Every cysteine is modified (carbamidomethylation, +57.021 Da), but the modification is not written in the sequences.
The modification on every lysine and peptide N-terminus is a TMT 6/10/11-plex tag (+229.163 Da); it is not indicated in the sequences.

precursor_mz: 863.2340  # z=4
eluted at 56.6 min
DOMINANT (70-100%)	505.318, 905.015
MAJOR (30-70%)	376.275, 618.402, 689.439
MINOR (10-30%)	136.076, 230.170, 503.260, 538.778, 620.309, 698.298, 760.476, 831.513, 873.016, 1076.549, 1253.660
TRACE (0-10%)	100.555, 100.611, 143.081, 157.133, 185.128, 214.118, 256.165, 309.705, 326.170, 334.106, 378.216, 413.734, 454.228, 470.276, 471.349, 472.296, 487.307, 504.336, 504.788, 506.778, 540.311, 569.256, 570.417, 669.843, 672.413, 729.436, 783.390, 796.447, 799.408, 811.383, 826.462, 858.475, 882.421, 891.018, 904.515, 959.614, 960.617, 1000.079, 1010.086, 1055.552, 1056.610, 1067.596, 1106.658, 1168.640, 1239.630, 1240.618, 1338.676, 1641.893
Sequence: LESLGEM(+15.99)AYVLKPLDQDEIAAALEK
Conf.: 99%
PTMs: oxidation on M7
Precursor mass error: +2.5 ppm
Share of listed intensity explained: 74%
Cleavages seen: 17 of 24
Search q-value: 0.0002
Protein: Response regulator (DQK91_00740, A0A6P1ZPL4)
Protein positions: 93-117
Protein's organism: Oceanidesulfovibrio marinus
Matched peaks:
* 136.076 = Imm-Y
* 143.081 = int(AA)
* 157.133 = int(IA-CO)
* 185.128 = int(IA)
* 214.118 = int(AAA)
* 230.170 = cleaved tag
* 256.165 = int(IAA)
* 309.705 = y3^2
* 326.170 = int(PLD)
* 334.106 = int(GEM(+15.99))
* 376.275 = y1
* 454.228 = int(PLDQ)
* 471.349 = int(LK)
* 472.296 = b2
* 487.307 = y2-H2O
* 505.318 = y2
* 569.256 = int(PLDQD)
* 570.417 = int(VLK)
* 618.402 = y3
* 672.413 = b4
* 689.439 = y4
* 698.298 = int(PLDQDE)
* 729.436 = b5
* 760.476 = y5
* 831.513 = y6
* 858.475 = b6
* 905.015 = b12^2
* 1000.079 = y14^2
* 1010.086 = b14^2
* 1056.610 = y15^2
* 1067.596 = b15^2
* 1076.549 = b8
* 1253.660 = b18^2
* 1338.676 = b10
* 1641.893 = y13

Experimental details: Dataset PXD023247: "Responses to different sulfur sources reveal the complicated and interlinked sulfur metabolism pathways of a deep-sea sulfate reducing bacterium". The sample originates from Oceanidesulfovibrio marinus. Sample details: run type: fraction series; strain: CS1; material: cells. Protease: trypsin. Note that the data were acquired on Q Exactive Plus with HCD fragmentation.